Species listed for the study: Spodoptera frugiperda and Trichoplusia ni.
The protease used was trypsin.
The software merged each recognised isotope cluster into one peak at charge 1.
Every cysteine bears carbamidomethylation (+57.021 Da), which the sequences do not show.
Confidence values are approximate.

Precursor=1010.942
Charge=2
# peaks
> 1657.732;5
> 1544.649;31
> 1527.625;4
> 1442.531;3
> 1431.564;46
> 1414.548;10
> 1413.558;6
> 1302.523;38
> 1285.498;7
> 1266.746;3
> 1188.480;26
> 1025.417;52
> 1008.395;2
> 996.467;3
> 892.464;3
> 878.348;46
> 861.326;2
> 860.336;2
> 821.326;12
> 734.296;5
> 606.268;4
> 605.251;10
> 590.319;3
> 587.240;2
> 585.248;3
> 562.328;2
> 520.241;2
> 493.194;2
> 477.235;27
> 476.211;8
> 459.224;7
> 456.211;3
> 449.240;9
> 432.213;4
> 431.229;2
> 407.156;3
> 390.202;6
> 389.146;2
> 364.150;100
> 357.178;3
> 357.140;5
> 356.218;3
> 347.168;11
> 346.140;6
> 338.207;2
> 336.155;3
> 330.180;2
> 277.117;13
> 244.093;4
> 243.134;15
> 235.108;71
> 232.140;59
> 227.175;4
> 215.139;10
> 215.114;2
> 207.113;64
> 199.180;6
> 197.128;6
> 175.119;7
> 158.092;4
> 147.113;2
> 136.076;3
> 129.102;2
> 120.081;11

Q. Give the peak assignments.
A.
ion	m/z
y(1) +R	175.119
y(2) +G	232.140
y(3) +D	347.168
y(4) +E	476.211
y(5) +E	605.251
y(6) +E	734.296
y(7) +S	821.326
y(8) +G	878.348
y(9) +F	1025.417
y(10) +Y	1188.480
y(11) +N	1302.523
y(12) +E	1431.564
y(13) +I	1544.649
y(14) +I	1657.732
b(2) +SF	235.108
b(3) +E	364.150
b(4) +I	477.235
b(5) +I	590.319
b(8) +ENY	996.467
y(1)-NH3	158.092
y(2)-NH3	215.114
y(5)-H2O	587.240
y(8)-H2O	860.336
y(8)-NH3	861.326
y(9)-NH3	1008.395
y(11)-NH3	1285.498
y(12)-H2O	1413.558
y(12)-NH3	1414.548
y(13)-NH3	1527.625
b(3)-H2O	346.140
b(4)-H2O	459.224
a(2)	207.113
a(3)	336.155
a(4)	449.240
internal-II-CO	199.180
internal-EI-CO	215.139
internal-II	227.175
internal-EI	243.134
internal-EN	244.093
internal-FE	277.117
internal-EII-H2O	338.207
internal-EII	356.218
internal-IEN	357.178
internal-ENY-H2O	389.146
internal-FEI	390.202
internal-ENY	407.156
internal-IENY	520.241
imm F	120.081
imm Y	136.076

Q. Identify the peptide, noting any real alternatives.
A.
1. SFEIIENYFGSEEEDGR (99%)

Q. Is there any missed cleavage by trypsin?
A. Count: 0.

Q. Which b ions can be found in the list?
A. b2, b3, b4, b5 and b8.

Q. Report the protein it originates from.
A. Importin subunit alpha (LOC118268141, A0A2H1WUS7, Spodoptera frugiperda), residues 477 to 493 (not unique: other genes encoding it, 1).

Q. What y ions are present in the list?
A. y1, y2, y3, y4, y5, y6, y7, y8, y9, y10, y11, y12, y13 and y14.